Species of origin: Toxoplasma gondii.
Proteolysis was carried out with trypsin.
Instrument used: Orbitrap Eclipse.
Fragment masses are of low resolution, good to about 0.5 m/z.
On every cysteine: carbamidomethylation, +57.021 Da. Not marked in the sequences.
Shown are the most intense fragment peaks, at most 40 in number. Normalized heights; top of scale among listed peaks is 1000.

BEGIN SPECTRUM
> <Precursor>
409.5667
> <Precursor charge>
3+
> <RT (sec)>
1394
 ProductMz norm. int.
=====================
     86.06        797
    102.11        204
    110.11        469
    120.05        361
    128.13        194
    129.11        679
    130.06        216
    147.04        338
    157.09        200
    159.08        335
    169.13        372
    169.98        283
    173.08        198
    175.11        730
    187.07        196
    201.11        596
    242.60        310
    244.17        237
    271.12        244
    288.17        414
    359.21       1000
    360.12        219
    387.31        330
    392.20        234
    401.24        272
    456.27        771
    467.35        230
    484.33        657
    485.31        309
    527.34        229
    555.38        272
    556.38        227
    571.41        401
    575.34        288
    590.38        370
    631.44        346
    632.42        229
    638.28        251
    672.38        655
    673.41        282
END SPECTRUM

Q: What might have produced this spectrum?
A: RSDPVTSPVLR - secure

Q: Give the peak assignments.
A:
86.06 imm L/I
129.11 a1
157.09 y1-H2O
175.11 y1
244.17 b2
271.12 y2-NH3
288.17 y2
359.21 b3
360.12 b3 iso1
387.31 y3
456.27 b4
467.35 y4-NH3
484.33 y4
555.38 b5
571.41 y5
672.38 y6
673.41 y6 iso1

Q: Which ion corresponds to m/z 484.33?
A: Identity of m/z 484.33: y4 - the last 4 residues (PVLR), charge 1+.